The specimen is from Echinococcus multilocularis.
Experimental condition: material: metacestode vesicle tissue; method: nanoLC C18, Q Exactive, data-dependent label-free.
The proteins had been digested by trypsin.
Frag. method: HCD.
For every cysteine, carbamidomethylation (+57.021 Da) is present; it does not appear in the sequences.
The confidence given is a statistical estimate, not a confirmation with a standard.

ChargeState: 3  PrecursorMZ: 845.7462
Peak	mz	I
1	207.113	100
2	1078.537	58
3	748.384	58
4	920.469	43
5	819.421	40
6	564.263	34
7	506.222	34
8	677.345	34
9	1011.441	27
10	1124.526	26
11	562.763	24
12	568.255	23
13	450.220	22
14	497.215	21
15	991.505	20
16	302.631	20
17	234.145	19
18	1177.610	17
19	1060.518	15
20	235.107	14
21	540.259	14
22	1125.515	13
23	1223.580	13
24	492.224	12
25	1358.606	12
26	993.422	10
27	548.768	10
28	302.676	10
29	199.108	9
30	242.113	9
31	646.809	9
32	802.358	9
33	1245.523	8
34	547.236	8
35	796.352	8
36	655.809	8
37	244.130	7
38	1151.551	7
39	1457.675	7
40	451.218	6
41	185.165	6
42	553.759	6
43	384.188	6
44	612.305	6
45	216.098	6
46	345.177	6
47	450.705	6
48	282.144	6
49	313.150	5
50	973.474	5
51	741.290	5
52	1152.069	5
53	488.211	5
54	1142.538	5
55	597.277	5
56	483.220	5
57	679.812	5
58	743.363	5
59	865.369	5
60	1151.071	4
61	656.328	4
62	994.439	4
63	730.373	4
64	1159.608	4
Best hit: SFPTTMHPMSQLVSATAALNSESK
Assignment confidence: 99%
Modifications: none; Formula: C108H175N29O37S2; Monoisotopic mass: 2534.2145 Da; Bond coverage: 13 of 23; From protein: Citrate synthase (EmuJ_001028500, A0A068YK77); Residues: 158-181; Species: Echinococcus multilocularis; Precursor neutral mass: 2534.217 Da
Peak annotations: 234.145 [y2]; 450.220 [y4]; 564.263 [y5]; 677.345 [y6]; 748.384 [y7]; 819.421 [y8]; 920.469 [y9]; 991.505 [y10]; 1078.537 [y11]; 1177.610 [y12]; 1151.071 [y22 2+]; 235.107 [b2]; 802.358 [b7]; 1245.523 [b11]; 1358.606 [b12]; 679.812 [b12 2+]; 1457.675 [b13]; 1151.551 [b22 2+]; 345.177 [y3-H2O]; 547.236 [y5-NH3]; 730.373 [y7-H2O]; 1060.518 [y11-H2O]; 1159.608 [y12-H2O]; 1142.538 [b22-H2O 2+]; 207.113 [a2]; 199.108 [int. PT]; 216.098 [int. SQ]; 244.130 [int. ATA]; 568.255 [int. PTTMH]